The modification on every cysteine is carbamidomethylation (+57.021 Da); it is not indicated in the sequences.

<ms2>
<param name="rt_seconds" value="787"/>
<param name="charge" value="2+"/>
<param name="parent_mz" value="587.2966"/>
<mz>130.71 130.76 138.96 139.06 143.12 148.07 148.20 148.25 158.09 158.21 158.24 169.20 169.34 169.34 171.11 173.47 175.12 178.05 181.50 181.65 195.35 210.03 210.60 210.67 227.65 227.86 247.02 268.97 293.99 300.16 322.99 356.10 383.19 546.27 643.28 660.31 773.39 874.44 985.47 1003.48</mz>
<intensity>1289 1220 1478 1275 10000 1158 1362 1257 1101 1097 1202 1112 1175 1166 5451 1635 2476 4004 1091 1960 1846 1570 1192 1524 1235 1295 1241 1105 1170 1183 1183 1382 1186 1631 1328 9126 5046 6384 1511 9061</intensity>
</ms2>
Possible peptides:
1) AVETINNQER (0.99)
PTMs: none
Calculated monoisotopic mass: 1172.5786 Da
Precursor error: +0.1 ppm
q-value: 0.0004
Residues the ladder does not order: A1-V2, N7-E9
Annotation:
a2	143.12
y5	660.31
y8	1003.48
y7	874.44
b2	171.11
y6	773.39
y1	175.12
y4	546.27
y8-H2O	985.47
y5-NH3	643.28
b4-H2O	383.19
b3	300.16
y1-NH3	158.09

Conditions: Sampled organism(s): Candidatus Kuenenia stuttgartensis. Recorded for this sample: run type: fraction series; strain: CSTR1; material: cell extract; extract: size exclusion fraction F18 (0.5 mL); fraction: F18. The sample was digested using trypsin. The spectra come from Orbitrap Fusion, and fragmentation was by HCD.